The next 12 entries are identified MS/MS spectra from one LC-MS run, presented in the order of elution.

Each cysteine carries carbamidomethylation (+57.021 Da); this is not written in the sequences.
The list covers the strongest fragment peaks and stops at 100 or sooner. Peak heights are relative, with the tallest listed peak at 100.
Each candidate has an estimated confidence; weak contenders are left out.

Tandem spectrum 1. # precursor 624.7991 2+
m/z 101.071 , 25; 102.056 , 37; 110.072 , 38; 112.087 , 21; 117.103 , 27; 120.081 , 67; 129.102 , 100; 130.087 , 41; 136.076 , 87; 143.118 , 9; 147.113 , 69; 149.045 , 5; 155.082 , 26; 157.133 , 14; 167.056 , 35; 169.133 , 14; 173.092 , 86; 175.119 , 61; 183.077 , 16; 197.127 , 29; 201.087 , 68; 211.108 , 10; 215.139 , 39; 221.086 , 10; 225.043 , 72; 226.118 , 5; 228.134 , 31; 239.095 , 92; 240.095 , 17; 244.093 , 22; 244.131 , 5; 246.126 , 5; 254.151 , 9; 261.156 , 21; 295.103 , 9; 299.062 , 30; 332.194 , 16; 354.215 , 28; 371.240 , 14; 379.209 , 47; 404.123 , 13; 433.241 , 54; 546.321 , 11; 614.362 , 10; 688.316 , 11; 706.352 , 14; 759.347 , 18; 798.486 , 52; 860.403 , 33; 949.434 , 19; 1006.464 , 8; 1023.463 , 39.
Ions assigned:
imm Q: 101.071
a1: 102.056
y1-H2O: 129.102
y1-NH3: 130.087
y1: 147.113
a2: 173.092
b2-H2O: 183.077
b2: 201.087
y2-NH3: 244.131
y2: 261.156
y3: 332.194
int DQC: 404.123
y4: 433.241
y5: 546.321
y6: 706.352
y8: 949.434
First choice: EAVDQCITANK
Confidence: 99%

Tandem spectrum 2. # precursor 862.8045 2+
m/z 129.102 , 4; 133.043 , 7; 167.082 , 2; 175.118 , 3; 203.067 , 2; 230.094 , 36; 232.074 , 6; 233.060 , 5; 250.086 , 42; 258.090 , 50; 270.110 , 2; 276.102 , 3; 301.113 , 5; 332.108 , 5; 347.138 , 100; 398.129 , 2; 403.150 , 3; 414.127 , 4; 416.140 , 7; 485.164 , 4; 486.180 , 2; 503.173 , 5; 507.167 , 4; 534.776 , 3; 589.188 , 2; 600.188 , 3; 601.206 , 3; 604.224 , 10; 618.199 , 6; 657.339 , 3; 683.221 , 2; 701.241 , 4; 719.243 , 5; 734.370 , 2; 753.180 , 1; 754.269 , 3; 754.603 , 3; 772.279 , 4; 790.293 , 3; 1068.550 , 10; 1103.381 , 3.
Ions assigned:
imm C(cam): 133.043
b2: 203.067
int PC-CO: 230.094
y2-H2O: 232.074
y2: 250.086
int PC: 258.090
int DGGA: 301.113
int TDD: 332.108
y3: 347.138
b5-H2O: 414.127
b6-H2O: 485.164
b6: 503.173
y4: 507.167
b7-H2O: 600.188
y5: 604.224
b7: 618.199
b8-H2O: 701.241
b8: 719.243
b9-H2O: 772.279
b9: 790.293
b12-H2O: 1103.381
First choice: SDDGGADTATDDPCPCA
Confidence: 99%
From protein: Copper transporter 5 (COPT5, Q93VM8)

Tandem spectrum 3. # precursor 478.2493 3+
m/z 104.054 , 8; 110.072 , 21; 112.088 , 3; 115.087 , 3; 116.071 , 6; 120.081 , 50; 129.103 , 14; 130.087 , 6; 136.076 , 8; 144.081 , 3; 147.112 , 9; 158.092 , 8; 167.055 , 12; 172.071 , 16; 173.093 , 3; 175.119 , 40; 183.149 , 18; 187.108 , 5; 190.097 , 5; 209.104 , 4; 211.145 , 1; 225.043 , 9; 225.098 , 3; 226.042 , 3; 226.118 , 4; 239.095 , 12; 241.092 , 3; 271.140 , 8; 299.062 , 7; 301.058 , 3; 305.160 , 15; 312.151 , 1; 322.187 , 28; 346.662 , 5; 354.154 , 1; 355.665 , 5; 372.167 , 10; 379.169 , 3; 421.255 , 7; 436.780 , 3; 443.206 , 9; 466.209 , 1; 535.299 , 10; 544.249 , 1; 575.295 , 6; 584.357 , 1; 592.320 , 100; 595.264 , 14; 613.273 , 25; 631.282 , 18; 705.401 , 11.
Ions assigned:
imm H: 110.072
imm R-NH3: 112.088
imm F: 120.081
y1-NH3: 158.092
int GN: 172.071
int AT: 173.093
y1: 175.119
int PI-CO: 183.149
int HA: 209.104
int PI: 211.145
int SH: 225.098
int GNV: 271.140
y2-NH3: 305.160
y2: 322.187
b3-H2O: 354.154
b7-H2O 2+: 355.665
b3: 372.167
y3: 421.255
b4: 443.206
y4: 535.299
b5: 544.249
y5-NH3: 575.295
y5: 592.320
b6-H2O: 613.273
b6: 631.282
y6: 705.401
First choice: FSHATSPIGNVFR
Confidence: 99%

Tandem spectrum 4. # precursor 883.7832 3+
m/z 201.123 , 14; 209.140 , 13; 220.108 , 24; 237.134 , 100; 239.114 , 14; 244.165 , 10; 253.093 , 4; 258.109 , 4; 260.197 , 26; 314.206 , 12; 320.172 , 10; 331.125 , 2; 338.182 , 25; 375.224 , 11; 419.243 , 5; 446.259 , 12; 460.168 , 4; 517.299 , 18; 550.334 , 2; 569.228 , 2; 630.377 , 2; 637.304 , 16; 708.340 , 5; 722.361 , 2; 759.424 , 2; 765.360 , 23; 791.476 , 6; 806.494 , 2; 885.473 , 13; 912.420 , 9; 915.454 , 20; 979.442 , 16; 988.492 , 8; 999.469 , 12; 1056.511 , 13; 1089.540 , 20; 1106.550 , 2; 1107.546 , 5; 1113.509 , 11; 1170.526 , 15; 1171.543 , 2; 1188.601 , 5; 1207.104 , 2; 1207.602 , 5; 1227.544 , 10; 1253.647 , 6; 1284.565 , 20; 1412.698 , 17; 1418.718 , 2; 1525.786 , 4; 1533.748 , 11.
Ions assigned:
int TV: 201.123
a2: 209.140
b2: 237.134
int HT: 239.114
int HD: 253.093
int AAD: 258.109
y2: 260.197
int TVL: 314.206
b3-H2O: 320.172
int TND: 331.125
b3: 338.182
y3: 375.224
b4-H2O: 419.243
y4: 446.259
int TNDE: 460.168
y5: 517.299
b5: 550.334
y6: 630.377
b13-H2O 2+: 722.361
y7: 759.424
y9: 988.492
y10: 1089.540
y11: 1188.601
y22 2+: 1207.104
y22 2+ isotope: 1207.602
First choice: VHTVLISTQHDETVTNDEIAADLK
Confidence: 99%

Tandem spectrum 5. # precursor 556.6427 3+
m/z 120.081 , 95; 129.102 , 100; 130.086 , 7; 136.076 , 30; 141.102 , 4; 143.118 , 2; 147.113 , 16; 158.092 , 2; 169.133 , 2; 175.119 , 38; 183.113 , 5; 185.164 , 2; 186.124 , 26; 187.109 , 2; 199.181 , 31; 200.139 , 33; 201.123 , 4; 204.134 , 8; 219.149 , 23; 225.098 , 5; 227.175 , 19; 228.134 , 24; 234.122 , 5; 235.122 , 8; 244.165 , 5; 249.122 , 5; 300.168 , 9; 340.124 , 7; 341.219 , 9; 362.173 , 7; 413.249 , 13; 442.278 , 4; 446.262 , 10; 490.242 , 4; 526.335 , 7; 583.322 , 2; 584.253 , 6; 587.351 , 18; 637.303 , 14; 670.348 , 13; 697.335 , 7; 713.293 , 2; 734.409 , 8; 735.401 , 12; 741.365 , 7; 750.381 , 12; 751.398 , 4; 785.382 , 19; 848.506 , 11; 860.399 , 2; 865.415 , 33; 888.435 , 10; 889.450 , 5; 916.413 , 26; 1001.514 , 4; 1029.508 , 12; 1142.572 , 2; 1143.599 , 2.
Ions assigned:
y1-H2O: 129.102
y1-NH3: 130.086
y1: 147.113
b2: 186.124
y2-NH3: 187.109
y2: 204.134
b3: 300.168
int DSH: 340.124
int NII: 341.219
b4: 413.249
b8 2+: 442.278
y4: 446.262
b5: 526.335
y5: 583.322
y6: 670.348
y7: 785.382
y8: 916.413
y9: 1029.508
y10: 1142.572
First choice: GKNIILLMDSHLEGK
Confidence: 99%

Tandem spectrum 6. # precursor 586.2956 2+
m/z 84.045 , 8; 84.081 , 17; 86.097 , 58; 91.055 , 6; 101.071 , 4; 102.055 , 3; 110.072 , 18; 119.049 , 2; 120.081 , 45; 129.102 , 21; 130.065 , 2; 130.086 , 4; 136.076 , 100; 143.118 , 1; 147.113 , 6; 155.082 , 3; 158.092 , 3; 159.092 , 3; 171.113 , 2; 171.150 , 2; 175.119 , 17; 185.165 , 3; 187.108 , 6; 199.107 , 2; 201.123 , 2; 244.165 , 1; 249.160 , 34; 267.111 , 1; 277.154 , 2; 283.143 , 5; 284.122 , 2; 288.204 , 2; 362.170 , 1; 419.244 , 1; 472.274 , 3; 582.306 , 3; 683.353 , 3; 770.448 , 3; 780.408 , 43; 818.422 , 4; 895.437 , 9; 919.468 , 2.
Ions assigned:
imm L/I: 86.097
imm Y: 136.076
y1-NH3: 158.092
int PT-CO: 171.113
y1: 175.119
int PT: 199.107
a2: 249.160
b2: 277.154
y4-NH3 2+: 283.143
y2: 288.204
int PTY: 362.170
y3: 419.244
y4: 582.306
y5: 683.353
y6: 780.408
y7: 895.437
First choice: YIDPTYMIR
Confidence: 99%

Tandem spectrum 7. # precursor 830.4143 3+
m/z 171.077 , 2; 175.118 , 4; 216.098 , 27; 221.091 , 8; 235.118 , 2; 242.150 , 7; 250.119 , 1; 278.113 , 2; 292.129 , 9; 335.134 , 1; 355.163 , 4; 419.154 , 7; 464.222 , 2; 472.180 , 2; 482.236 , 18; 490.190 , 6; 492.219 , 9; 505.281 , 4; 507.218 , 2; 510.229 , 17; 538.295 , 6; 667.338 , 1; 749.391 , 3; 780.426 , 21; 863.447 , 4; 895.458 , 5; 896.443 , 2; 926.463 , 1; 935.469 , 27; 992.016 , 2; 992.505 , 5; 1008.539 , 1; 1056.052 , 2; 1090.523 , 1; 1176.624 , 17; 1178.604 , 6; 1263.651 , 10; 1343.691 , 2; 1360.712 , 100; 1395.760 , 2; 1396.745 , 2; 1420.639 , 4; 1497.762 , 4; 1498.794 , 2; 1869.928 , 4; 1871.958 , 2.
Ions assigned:
y1: 175.118
b2: 216.098
int YG: 221.091
int HP: 235.118
int GAI: 242.150
int NY-CO: 250.119
int NY: 278.113
int YGA: 292.129
int NYG: 335.134
b4-NH3: 419.154
b5-NH3: 490.190
b5: 507.218
int PTSSH: 510.229
y4: 538.295
y5: 667.338
y13 2+: 749.391
y6: 780.426
y7: 895.458
y17-H2O 2+: 926.463
y17 2+: 935.469
y18 2+: 992.016
y8: 1008.539
y20 2+: 1056.052
y10: 1176.624
y11: 1263.651
y12-NH3: 1343.691
y12: 1360.712
y13: 1497.762
y17: 1869.928
First choice: TNYGAIPTSSHPSPAIDLEYISR
Confidence: 99%

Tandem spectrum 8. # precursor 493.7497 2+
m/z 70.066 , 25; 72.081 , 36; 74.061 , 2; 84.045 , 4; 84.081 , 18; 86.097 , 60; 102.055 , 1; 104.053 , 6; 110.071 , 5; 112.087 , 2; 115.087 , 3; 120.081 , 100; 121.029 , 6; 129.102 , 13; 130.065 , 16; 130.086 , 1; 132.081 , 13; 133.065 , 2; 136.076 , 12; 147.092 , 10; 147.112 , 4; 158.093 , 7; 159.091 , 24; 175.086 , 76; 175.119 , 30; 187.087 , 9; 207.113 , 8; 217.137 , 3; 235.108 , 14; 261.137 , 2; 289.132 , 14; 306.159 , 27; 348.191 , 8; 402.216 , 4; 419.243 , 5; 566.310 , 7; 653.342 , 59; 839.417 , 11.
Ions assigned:
imm L/I: 86.097
imm M: 104.053
imm R-NH3: 112.087
imm F: 120.081
y1-NH3: 158.093
imm W: 159.091
y1: 175.119
int SF-CO: 207.113
int SF: 235.108
y2-NH3: 289.132
y2: 306.159
int SFL: 348.191
y3-NH3: 402.216
y3: 419.243
y4: 566.310
y5: 653.342
y6: 839.417
First choice: FWSFLMR
Confidence: 99%

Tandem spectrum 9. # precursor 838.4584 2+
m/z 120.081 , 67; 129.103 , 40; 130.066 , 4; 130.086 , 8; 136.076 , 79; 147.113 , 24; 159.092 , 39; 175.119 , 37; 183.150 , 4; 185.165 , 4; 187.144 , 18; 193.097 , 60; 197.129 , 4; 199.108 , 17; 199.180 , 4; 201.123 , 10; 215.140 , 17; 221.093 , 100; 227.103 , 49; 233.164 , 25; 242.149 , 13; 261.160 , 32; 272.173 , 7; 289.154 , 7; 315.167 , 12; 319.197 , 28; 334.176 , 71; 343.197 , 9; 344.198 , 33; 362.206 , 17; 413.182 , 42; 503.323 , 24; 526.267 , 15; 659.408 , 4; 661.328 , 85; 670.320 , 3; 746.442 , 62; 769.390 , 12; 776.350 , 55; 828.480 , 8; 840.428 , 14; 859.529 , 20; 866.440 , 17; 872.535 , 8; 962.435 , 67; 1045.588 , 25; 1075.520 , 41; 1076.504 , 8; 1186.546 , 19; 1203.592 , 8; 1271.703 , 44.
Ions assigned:
y1-H2O: 129.103
y1-NH3: 130.086
imm Y: 136.076
y1: 147.113
imm W: 159.092
int IT-CO: 187.144
a2: 193.097
int IT-H2O: 197.129
int PE-CO: 199.108
y2-NH3: 201.123
int IT: 215.140
b2: 221.093
int PE: 227.103
int SGVA: 315.167
y3: 319.197
b3: 334.176
int PEW: 413.182
y5: 503.323
int PEWI: 526.267
y7: 659.408
int PEWISG: 670.320
y8: 746.442
y9: 859.529
y12: 1271.703
First choice: GYLAPEWISGVAITAK
Confidence: 99%
Probable second peptide in the scan: IFTLQIWDTAGQER/2 at m/z 839.43, with y1 175.119, b2 261.160, b3 362.206, y6 661.328, y7 776.350, y8 962.435, y9 1075.520

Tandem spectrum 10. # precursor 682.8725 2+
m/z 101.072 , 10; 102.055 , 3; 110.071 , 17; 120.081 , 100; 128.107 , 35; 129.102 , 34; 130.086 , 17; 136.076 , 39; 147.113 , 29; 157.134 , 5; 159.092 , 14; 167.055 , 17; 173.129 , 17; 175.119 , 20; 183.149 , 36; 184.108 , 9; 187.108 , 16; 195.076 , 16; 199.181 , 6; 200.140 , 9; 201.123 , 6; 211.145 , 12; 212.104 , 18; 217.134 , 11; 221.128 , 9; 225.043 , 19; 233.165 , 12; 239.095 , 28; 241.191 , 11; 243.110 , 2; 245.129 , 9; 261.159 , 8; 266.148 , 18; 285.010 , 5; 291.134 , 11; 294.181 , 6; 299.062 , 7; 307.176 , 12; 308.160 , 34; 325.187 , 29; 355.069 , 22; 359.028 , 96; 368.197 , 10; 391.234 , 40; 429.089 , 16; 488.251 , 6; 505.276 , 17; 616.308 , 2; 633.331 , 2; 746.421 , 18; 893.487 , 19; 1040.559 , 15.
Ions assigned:
imm Q: 101.072
imm F: 120.081
y1-H2O: 129.102
y1-NH3: 130.086
y1: 147.113
a2: 184.108
b2-NH3: 195.076
b2: 212.104
y2: 294.181
b3-H2O: 307.176
b3-NH3: 308.160
b3: 325.187
y3: 391.234
y4-NH3: 488.251
y4: 505.276
y5-NH3: 616.308
y5: 633.331
y6: 746.421
y7: 893.487
y8: 1040.559
First choice: NPLFFLQNPFK
Confidence: 99%
From protein: ABC transporter A family member 7 (ABCA7, Q9STT5)

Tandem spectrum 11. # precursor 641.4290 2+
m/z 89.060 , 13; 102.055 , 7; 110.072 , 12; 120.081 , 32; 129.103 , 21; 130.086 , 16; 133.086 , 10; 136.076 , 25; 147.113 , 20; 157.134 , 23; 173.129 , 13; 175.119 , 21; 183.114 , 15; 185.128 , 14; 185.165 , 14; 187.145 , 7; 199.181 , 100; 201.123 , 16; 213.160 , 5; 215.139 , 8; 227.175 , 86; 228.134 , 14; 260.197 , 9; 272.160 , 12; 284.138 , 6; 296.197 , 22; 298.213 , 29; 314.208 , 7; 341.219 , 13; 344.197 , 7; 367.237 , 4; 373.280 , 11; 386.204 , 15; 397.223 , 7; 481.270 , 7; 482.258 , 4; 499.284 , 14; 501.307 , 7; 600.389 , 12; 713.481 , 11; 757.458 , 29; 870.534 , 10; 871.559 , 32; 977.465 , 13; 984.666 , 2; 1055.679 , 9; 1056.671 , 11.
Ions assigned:
y1-H2O: 129.103
y1-NH3: 130.086
y1: 147.113
int LA-CO: 157.134
int IS-CO: 173.129
int IS-H2O: 183.114
int LA: 185.128
a2: 199.181
int IS: 201.123
b2: 227.175
int LN: 228.134
y2: 260.197
int AIS: 272.160
b3: 298.213
int LNI: 341.219
y3: 373.280
int SALN: 386.204
y8: 871.559
y10: 1055.679
First choice: ILAISALNILLK
Confidence: 99%

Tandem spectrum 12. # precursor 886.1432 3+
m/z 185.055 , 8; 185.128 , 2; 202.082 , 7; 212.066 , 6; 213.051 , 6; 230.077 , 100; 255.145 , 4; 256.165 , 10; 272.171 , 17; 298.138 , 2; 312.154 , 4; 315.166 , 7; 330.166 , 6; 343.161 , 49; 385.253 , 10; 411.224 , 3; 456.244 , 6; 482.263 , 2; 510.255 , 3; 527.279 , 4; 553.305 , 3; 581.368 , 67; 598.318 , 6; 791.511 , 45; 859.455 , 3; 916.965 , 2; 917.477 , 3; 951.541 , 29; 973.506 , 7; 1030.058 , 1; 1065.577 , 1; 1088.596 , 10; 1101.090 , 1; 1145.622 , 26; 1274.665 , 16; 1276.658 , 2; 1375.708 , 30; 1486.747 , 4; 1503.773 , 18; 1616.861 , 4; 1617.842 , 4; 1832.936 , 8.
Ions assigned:
int LA: 185.128
a2: 202.082
b2-H2O: 212.066
b2-NH3: 213.051
b2: 230.077
y2-NH3: 255.145
int LAA: 256.165
y2: 272.171
int LDT-H2O: 312.154
a3: 315.166
int LDT: 330.166
b3: 343.161
y3: 385.253
b4: 456.244
b5-NH3: 510.255
b5: 527.279
y5: 581.368
b6: 598.318
y7: 791.511
y15 2+: 859.455
y16 2+: 916.965
y8: 951.541
y17 2+: 973.506
y18 2+: 1030.058
y19 2+: 1065.577
y9: 1088.596
y20 2+: 1101.090
y10: 1145.622
y11: 1274.665
y12: 1375.708
y13-NH3: 1486.747
y13: 1503.773
y14: 1616.861
y16: 1832.936
First choice: DNLLAAILDTLQTEGHCPIPVLPR
Confidence: 99%

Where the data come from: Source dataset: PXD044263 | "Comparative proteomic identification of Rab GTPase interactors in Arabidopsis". organism=Arabidopsis thaliana. Sample conditions: strain: Col-0; material: roots; treatment: naphthyl acetic acid; dose: 5 µM; time: 3 days after treatment (17 days growth); medium: 0.3x Murashige and Skoog, 1% sucrose, liquid; extract: anti-GFP co-immunoprecipitation of crosslinked microsomes. The protein sample was treated with trypsin for digestion. Mass spectrometer: Q Exactive.